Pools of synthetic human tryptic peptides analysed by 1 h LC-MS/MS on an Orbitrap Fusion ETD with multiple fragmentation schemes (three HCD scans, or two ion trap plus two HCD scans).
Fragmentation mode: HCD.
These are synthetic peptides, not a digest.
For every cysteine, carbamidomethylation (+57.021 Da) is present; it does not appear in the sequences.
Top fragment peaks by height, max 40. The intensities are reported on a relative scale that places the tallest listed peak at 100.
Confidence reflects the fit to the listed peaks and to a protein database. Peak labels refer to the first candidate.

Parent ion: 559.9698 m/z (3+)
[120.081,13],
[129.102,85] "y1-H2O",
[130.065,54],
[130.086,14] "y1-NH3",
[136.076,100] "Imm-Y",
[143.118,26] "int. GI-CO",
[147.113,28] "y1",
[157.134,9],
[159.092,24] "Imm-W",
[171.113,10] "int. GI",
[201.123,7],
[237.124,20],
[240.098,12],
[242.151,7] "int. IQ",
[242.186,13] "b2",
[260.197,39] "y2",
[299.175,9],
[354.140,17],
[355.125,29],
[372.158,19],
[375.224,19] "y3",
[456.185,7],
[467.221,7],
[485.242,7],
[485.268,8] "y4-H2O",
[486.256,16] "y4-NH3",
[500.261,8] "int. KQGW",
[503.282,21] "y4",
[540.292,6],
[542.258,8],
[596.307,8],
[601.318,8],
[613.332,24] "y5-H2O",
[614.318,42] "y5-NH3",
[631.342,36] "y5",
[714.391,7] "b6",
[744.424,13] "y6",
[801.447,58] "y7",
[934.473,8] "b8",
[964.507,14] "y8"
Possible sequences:
1. IKQGWTYGIQQDLK (confidence 99%)
Formula: C77H120N20O22 | Calculated mass: 1676.8886 Da | Error: -0.6 ppm | Measured neutral mass: 1676.888 Da